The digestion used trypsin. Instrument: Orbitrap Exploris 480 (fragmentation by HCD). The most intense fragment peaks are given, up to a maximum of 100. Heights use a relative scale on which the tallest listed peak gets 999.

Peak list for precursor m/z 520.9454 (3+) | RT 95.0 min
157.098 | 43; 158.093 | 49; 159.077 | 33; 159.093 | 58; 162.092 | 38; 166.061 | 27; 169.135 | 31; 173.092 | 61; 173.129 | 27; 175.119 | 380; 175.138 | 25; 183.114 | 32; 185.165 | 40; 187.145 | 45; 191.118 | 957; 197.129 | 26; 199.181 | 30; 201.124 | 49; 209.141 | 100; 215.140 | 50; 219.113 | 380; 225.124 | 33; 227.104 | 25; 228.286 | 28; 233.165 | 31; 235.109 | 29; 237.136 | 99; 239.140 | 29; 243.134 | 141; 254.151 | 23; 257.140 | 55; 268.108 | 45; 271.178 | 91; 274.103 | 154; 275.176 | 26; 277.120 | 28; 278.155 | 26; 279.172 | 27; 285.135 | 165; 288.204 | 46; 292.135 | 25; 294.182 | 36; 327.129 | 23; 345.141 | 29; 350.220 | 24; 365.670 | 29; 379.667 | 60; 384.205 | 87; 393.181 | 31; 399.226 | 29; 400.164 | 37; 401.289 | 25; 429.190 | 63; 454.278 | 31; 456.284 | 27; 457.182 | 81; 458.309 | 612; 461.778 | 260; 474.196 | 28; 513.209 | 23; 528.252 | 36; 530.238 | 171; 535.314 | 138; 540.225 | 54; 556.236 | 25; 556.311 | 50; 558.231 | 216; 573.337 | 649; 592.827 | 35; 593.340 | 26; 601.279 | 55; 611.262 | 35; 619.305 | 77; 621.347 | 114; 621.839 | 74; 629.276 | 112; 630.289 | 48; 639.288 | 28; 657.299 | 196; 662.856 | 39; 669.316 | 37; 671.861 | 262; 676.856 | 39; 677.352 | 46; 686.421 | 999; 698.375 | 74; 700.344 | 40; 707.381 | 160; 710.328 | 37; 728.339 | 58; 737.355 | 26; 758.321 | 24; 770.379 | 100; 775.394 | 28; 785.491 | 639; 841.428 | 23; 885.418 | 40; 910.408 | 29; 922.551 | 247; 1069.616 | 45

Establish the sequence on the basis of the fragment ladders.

For precursor m/z 520.9454 and charge 3+: neutral mass 1559.814 Da.

The y series goes from the C-terminus, and its starting value is water plus a proton (19.018):
y1 175.119: +156.101 = R
y2 288.204: +113.085 = L/I
y3 401.289: +113.085 = L/I
y4 458.309: +57.020 = G
y5 573.337: +115.028 = perhaps D
y6 686.421: +113.084 = L/I
y7 785.491: +99.070 = V
y8 922.551: +137.060 = H
y9 1069.616: +147.065 = F
Remainder from the last y ion to MH+: 491.21 = a gap of unknown composition

Sequence with mass gaps: {491.21}FHVL{115.028}GLLR. Leu and Ile weigh the same, so both are written L.

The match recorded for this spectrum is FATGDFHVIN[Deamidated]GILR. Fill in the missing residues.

491.21 Da is FATGD, whose residues add up to 491.202.
115.028 Da is N[Deamidated], whose residues add up to 115.027.
Total: 1559.810 Da calculated, 1559.814 Da from the precursor.

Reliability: 0.99
Peak labels:
158.093	y(1)-17
159.077	int(TG)
173.092	int(AT)
175.119	y(1)
191.118	a(2)
209.141	int(HV-28)
219.113	b(2)
237.136	int(HV)
257.140	int(FH-28)
271.178	y(2)-17
274.103	int(TGD)
285.135	int(FH)
288.204	y(2)
345.141	int(ATGD)
350.220	int(HVI)
379.667	b(7)-18^2
384.205	int(FHV)
399.226	int(IN[Deamidated]GI)
400.164	int(DFH)
401.289	y(3)
457.182	int(GDFH)
458.309	y(4)
461.778	y(8)^2
474.196	b(5)-18
535.314	y(9)^2
556.311	y(5)-17
573.337	y(5)
592.827	y(10)^2
662.856	y(12)-18^2
671.861	y(12)^2
686.421	y(6)
698.375	y(13)-18^2
707.381	y(13)^2
758.321	b(7)-18
785.491	y(7)
922.551	y(8)
1069.616	y(9)